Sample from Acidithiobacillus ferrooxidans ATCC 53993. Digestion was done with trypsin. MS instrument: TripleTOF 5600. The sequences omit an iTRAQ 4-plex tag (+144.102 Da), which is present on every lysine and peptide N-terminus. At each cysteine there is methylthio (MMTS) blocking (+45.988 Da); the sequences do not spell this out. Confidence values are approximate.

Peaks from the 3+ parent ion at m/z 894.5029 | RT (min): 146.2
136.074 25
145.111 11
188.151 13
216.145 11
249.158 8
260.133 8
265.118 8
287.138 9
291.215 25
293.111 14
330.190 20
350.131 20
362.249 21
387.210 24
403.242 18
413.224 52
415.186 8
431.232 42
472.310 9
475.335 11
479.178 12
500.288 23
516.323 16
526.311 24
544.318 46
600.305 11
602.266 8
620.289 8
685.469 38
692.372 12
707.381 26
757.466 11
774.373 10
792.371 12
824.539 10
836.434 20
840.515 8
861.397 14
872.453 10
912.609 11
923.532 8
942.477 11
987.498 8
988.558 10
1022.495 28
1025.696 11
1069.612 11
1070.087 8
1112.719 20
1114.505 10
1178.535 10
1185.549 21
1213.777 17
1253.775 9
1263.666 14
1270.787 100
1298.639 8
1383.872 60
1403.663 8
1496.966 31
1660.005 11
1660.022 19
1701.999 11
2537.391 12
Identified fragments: 291.215 y1; 362.249 y2; 475.335 y3; 685.469 y5; 912.609 y7; 1025.696 y8; 1112.719 y9; 1213.777 y10; 1270.787 y11; 1383.872 y12; 1496.966 y13; 1660.022 y14; 923.532 y16++; 1069.612 y18++; 216.145 b1; 330.190 b2; 431.232 b3; 544.318 b4; 707.381 b5; 836.434 b6; 1022.495 b8; 1185.549 b9; 1298.639 b10; 824.539 y6-NH3; 1253.775 y11-NH3; 413.224 b3-H2O; 526.311 b4-H2O; 188.151 a1; 403.242 a3; 516.323 a4; 265.118 internal-YE-CO; 293.111 internal-YE; 350.131 internal-YEG; 479.178 internal-YEGE; 136.074 immonium Y; 145.111 cleaved tag
Candidate: ANTLYEGEYLLGTSIARPLIAK
Conf.: 0.99
Calculated monoisotopic mass: 2680.5043 Da
Explained intensity: 73%
From protein: Argininosuccinate synthase (argG, A0A2W1KJF1)
Residues whose order the peaks leave open: G7-E8, A16-R17, P18-L19